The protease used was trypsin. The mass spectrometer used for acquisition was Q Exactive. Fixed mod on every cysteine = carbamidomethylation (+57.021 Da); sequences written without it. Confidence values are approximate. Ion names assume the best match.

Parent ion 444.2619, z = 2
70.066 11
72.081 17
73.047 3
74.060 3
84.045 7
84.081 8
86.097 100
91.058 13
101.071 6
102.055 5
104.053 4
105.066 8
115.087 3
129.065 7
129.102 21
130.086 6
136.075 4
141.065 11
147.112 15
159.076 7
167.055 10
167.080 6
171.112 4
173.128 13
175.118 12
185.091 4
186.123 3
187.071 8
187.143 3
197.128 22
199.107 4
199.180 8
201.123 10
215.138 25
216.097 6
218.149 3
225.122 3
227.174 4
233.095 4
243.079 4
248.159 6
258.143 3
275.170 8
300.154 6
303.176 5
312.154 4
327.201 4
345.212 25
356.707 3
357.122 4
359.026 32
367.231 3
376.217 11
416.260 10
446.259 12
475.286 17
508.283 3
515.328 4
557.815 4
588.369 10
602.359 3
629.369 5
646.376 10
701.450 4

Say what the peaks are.
147.112 → y1 +K
218.149 → y2 +A
275.170 → y3 +G
376.217 → y4 +T
475.286 → y5 +V
588.369 → y6 +I
701.450 → y7 +L
187.071 → b2 +AD
300.154 → b3 +L
129.102 → y1-H2O
130.086 → y1-NH3
201.123 → y2-NH3
258.143 → y3-NH3
159.076 → a2
72.081 → V immonium
74.060 → T immonium
84.081 → K-NH3 immonium
86.097 → L/I immonium

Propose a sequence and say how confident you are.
{"ADLIVTGAK": "very high"}